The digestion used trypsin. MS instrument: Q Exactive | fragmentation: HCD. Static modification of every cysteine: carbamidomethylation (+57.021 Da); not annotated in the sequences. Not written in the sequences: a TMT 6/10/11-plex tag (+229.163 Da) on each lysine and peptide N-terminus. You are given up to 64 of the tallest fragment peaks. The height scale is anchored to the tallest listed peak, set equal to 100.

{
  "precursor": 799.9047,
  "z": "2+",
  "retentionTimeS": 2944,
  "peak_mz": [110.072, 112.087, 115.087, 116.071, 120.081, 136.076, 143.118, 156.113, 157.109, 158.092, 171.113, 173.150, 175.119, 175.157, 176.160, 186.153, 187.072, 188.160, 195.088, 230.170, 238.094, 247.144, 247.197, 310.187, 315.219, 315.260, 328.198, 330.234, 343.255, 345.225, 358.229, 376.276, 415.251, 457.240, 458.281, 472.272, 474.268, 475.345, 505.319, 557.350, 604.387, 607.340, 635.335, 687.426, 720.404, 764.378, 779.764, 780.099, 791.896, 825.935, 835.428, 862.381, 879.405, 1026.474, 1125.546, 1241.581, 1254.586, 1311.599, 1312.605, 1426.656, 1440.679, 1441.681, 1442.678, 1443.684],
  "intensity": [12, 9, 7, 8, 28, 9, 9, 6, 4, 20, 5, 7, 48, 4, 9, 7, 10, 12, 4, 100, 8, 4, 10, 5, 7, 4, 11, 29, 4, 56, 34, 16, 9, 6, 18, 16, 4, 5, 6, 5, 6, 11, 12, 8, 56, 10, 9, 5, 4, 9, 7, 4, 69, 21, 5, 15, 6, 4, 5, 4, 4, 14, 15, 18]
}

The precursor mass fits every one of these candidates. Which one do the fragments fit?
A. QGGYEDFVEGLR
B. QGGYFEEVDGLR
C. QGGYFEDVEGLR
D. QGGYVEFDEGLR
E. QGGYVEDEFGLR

A
Matched ions (b and y): 16 for A, 9 for B, 12 for C, 11 for D and 9 for E.

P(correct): 0.99
Annotation: R-NH3 immonium = 112.087; F immonium = 120.081; Y immonium = 136.076; internal-GL-CO = 143.118; y1-H2O = 157.109; y1-NH3 = 158.092; internal-GL = 171.113; y1 = 175.119; internal-EG = 187.072; whole tag = 230.170; internal-FV = 247.144; y3-NH3 = 328.198; a1 = 330.234; y3 = 345.225; b1 = 358.229; b2 = 415.251; y4-NH3 = 457.240; b3 = 472.272; y4 = 474.268; a4 = 607.340; b4 = 635.335; y6 = 720.404; b5 = 764.378; y7 = 835.428; b6-NH3 = 862.381; b6 = 879.405; b7 = 1026.474; b8 = 1125.546; y11 = 1241.581; b9 = 1254.586; b10 = 1311.599; b10 iso1 = 1312.605